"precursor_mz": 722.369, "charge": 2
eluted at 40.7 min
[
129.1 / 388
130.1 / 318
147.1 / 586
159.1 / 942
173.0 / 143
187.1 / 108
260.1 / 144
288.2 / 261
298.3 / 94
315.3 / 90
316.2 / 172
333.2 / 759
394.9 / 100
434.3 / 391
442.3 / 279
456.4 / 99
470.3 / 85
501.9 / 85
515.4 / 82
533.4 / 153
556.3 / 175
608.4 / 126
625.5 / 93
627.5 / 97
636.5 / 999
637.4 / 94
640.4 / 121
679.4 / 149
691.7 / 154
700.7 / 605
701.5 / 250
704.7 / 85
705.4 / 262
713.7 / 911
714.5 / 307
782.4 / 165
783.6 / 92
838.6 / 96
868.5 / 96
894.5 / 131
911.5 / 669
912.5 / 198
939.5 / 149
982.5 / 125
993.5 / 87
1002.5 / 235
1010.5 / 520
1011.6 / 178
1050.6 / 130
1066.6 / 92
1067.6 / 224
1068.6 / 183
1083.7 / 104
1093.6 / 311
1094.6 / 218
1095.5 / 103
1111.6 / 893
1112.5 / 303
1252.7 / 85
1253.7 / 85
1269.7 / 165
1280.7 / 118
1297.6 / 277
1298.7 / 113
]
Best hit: [Carbamyl]-ELRPNEEVTWK
Certainty: more likely than not
Measured neutral mass: 1442.723 Da
Labelled peaks:
129.1 y1-H2O
147.1 y1
159.1 W immonium
173.0 b1
315.3 y2-H2O
316.2 y2-NH3
333.2 y2
434.3 y3
442.3 b3
456.4 b7^2
501.9 y8^2
515.4 y4-H2O
533.4 y4
556.3 b9^2
636.5 y10^2
713.7 prec-H2O^2
782.4 b6
783.6 b6 iso1
894.5 b7-NH3
911.5 b7
912.5 b7 iso1
982.5 a8
993.5 b8-NH3
1002.5 y8
1010.5 b8
1011.6 b8 iso1
1093.6 b9-H2O
1111.6 b9
1112.5 b9 iso1
1269.7 a10
1280.7 b10-NH3
1297.6 b10
1298.7 b10 iso1

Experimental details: This one is from Mus musculus. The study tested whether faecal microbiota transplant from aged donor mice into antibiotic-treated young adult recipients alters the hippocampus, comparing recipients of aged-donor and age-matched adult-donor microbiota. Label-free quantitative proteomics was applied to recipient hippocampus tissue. Proteolysis: trypsin. Spectra were recorded on Orbitrap Fusion ETD using HCD fragmentation. Fragment m/z values are accurate only to about 0.5.